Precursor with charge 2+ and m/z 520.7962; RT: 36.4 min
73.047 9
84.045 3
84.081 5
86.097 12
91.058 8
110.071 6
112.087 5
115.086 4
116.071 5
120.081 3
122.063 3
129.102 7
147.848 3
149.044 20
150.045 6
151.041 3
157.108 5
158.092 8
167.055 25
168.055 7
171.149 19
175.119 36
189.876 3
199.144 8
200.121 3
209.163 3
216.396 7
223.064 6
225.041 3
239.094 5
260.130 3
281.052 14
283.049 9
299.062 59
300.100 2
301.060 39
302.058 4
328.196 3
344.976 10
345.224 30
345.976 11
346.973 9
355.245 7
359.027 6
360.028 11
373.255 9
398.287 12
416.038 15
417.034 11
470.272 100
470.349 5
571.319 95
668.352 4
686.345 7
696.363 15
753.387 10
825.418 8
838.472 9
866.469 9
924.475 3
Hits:
1. LRAEPEGLR (long shot, 25%)
2. LRAEEPGLR (long shot, 15%)
Marked peaks for the leading candidate:
- 175.12: y1 +R
- 345.22: y3 +GL
- 571.32: y5 +PE
- 470.27: b4
- 696.36: b6 +PE
- 753.39: b7 +G
- 866.47: b8 +L
- 157.11: y1-H2O
- 158.09: y1-NH3
- 328.20: y3-NH3
- 838.47: a8
- 84.05: E-H2O immonium
- 86.10: L/I immonium
- 112.09: R-NH3 immonium

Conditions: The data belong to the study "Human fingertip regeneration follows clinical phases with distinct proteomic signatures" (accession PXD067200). The sample is from Homo sapiens. Recorded for this sample: material: wound fluid; clinical group: fingertip amputation wound; treatment: silicone finger cap. The digest was prepared with trypsin. Note that the instrument was Q Exactive HF.